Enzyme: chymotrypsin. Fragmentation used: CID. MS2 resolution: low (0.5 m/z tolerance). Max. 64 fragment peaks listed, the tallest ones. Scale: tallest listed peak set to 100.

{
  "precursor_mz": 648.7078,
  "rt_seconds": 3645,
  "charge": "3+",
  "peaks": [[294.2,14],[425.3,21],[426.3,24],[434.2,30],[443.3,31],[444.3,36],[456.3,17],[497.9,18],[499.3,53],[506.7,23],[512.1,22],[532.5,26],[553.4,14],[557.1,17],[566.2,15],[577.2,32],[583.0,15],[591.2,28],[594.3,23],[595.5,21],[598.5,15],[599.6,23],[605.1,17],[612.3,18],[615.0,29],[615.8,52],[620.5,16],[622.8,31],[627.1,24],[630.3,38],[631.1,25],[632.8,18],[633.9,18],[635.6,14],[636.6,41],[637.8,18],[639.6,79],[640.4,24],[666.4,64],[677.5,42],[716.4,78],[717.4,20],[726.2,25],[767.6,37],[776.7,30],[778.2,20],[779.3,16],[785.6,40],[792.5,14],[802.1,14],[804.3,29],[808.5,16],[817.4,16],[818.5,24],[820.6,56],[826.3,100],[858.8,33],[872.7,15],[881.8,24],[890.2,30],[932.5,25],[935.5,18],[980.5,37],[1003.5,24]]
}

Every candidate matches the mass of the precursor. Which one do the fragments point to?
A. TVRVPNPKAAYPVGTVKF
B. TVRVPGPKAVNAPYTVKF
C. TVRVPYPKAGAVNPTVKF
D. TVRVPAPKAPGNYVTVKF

Which one? C, TVRVPYPKAGAVNPTVKF. Match counts for b and y ions: 11 for A, 9 for B, 18 for C and 10 for D.

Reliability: secure, 99%
What each peak is:
294.2: y(2)
456.3: b(4)
506.7: b(9)²⁺
553.4: b(5)
566.2: y(11)²⁺
591.2: y(5)
615.0: y(12)²⁺ or y(17)³⁺
620.5: b(12)²⁺
677.5: b(13)²⁺
716.4: b(6)
717.4: b(6)+i
776.7: b(15)²⁺
804.3: y(7)
826.3: b(16)²⁺
872.7: y(16)²⁺
890.2: b(17)²⁺
932.5: y(9)
1003.5: y(10)